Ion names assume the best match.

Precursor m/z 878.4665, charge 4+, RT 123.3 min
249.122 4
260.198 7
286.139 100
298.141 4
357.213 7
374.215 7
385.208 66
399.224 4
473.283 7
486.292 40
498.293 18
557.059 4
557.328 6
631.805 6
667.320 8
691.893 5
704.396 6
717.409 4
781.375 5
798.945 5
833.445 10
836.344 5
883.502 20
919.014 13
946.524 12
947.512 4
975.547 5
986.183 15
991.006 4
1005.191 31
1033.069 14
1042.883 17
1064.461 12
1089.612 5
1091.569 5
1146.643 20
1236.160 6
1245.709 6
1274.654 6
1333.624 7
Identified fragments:
- 260.198: y2
- 486.292: y4
- 557.328: y5
- 704.396: y6
- 833.445: y7
- 946.524: y8
- 1146.643: y10
- 1245.709: y11
- 691.893: y12^2
- 883.502: y16^2
- 919.014: y17^2
- 975.547: y18^2
- 1033.069: y19^2
- 1089.612: y20^2
- 1236.160: y23^2
- 986.183: y29^3
- 1005.191: y30^3
- 1042.883: y31^3
- 286.139: b3
- 385.208: b4
- 498.293: b5
- 1333.624: b15
- 1274.654: b27-NH3^2
- 357.213: a4
- 298.141: int APE
Putative peptide: DVAVIGGGNSGIEAAIDLAGIVNHVTVLEFAPELK plus a sodium ion in place of a proton (+21.982 Da), site not determined 90%
Protein's organism: Bacillus subtilis

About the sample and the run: Species listed for the study: Escherichia coli and Bacillus subtilis subsp. subtilis 6051-HGW. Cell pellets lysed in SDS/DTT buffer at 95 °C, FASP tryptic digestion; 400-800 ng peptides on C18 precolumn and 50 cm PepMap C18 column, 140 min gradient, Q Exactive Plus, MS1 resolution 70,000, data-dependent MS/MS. Recorded for this sample: strain: ATCC 6051; material: cells; medium: Bacillus minimal medium with glucose; treatment: glucose-2-13C labeling; dose: 0% 13C2 glucose (natural abundance). Proteins were proteolysed with trypsin. Fragmentation was carried out by HCD, with Q Exactive Plus as the instrument.